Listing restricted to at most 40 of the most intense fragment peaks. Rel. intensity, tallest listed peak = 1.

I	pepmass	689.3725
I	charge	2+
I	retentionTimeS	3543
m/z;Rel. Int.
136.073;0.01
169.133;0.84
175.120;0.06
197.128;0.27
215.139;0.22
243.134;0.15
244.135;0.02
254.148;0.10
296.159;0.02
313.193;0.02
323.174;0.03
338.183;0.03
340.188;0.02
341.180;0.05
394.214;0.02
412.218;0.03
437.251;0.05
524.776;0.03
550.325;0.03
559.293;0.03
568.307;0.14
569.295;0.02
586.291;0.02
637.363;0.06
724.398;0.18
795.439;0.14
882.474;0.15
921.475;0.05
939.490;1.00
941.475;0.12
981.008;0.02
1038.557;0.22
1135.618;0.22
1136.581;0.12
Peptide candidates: {"LEPVGSASSIVYR": "99%"}
Modified residues: none
Calculated mass: 1376.7300 Da
Precursor mass error: +0.3 ppm
Share of listed intensity explained: 88%
Backbone bonds with an ion: 11 of 12
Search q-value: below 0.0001
Protein match: Probable manganese-dependent inorganic pyrophosphatase (ppaC, Q04JL5)
Measured neutral mass: 1376.730 Da
Order not shown by the fragments: L1-E2
Fragment assignments: 169.133 = internal PV-CO, 175.120 = y1, 197.128 = internal PV, 215.139 = a2, 243.134 = b2, 338.183 = y2, 340.188 = b3, 341.180 = internal PVGS, 412.218 = internal PVGSA, 437.251 = y3, 550.325 = y4, 559.293 = y11-H2O²⁺, 568.307 = y11²⁺, 637.363 = y5, 724.398 = y6, 795.439 = y7, 882.474 = y8, 921.475 = y9-H2O, 939.490 = y9, 1038.557 = y10, 1135.618 = y11

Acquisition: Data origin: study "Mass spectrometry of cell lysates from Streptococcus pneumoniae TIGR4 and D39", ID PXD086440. Species listed for the study: Streptococcus pneumoniae TIGR4 and Streptococcus pneumoniae D39. Sample details: strain: D39; genotype: wild type; material: cell lysate; extract: size-exclusion fractions 4-5, >10 kDa, SDS-PAGE band. The proteins were cleaved with trypsin. Tandem mass spectra were obtained on Q Exactive HF.